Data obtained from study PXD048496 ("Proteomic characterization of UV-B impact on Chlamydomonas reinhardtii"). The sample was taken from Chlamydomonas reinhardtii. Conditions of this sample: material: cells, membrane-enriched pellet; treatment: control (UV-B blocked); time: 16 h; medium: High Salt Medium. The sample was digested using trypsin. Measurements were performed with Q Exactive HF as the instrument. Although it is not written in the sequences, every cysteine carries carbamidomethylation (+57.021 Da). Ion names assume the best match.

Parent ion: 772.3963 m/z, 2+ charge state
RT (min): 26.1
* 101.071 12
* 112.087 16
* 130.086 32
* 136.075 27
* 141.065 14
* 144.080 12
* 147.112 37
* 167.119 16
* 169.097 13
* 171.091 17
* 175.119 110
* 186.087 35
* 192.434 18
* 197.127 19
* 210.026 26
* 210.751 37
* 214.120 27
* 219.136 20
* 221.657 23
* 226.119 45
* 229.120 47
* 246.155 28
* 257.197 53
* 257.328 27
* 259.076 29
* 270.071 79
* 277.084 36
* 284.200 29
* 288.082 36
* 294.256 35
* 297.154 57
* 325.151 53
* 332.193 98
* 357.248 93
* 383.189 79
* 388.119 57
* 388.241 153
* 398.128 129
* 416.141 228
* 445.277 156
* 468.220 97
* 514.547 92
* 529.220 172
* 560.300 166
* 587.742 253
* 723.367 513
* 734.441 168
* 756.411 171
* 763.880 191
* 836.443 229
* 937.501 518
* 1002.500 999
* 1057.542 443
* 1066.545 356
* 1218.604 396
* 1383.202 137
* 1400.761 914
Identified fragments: 101.07 is Q immonium; 112.09 is R-NH3 immonium; 175.12 is y1; 270.07 is b3-H2O; 288.08 is b3; 388.24 is y3; 398.13 is b4-H2O; 416.14 is b4; 529.22 is b5; 756.41 is y7-H2O; 763.88 is precursor-NH3 2+; 1400.76 is y13
Matches:
* (+27.99)-DGSQLQLTAVDGRR	40%
Measured neutral mass: 1542.778 Da